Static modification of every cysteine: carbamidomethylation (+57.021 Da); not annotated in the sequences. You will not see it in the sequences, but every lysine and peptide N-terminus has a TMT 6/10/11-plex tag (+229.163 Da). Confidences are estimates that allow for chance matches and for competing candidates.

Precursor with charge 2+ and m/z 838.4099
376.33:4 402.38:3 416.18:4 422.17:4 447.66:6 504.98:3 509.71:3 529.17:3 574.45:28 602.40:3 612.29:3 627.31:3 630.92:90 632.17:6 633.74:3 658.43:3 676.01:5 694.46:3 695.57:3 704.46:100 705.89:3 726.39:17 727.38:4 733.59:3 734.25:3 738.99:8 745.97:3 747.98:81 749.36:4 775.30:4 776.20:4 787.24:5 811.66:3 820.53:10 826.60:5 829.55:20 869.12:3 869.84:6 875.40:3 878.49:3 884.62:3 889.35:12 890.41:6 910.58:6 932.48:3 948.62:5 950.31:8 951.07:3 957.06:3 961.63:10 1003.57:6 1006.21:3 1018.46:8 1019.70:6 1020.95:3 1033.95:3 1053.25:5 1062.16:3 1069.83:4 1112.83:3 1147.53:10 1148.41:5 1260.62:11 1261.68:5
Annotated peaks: y3+ = 416.18 | y4+ = 529.17 | b4+ = 627.31 | y5+ = 658.43 | b5+ = 726.39 | b5+ iso1 = 727.38 | y6+ = 787.24 | prec-H2O++ = 829.55 | b6+ = 889.35 | b6+ iso1 = 890.41 | y7-H2O+ = 932.48 | y7+ = 950.31 | b7+ = 1018.46 | b8+ = 1147.53 | b8+ iso1 = 1148.41 | b9+ = 1260.62 | b9+ iso1 = 1261.68
Proposed peptide: GDPQVYEELFSY - 0.90
Chemical formula: C75[13C]4H111N14[15N]O25 | Monoisotopic mass: 1674.7980 Da | Precursor error: +4.3 ppm | Cleavages seen: 6 of 11 | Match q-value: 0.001 | Protein match: Eukaryotic translation initiation factor 3 subunit L (EIF3L, Q9Y262) | Location: 404-415 | Species: Homo sapiens | Specificity: one end was not made by the enzyme | Order not fixed by the main ion series: G1-Q4, F10-Y12

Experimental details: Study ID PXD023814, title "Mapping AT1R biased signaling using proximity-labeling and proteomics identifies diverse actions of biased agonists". Biological source: Homo sapiens. Conditions of this sample: material: cells (streptavidin-enriched proximity-labeled proteins); genotype: doxycycline-inducible AT1R-APEX overexpression; extract: biotin-streptavidin enrichment; method: TMT multiplexed labeling, Orbitrap. enzyme=trypsin. MS/MS fragmentation: CID. Fragments were measured at unit resolution, so match them within 0.5 m/z.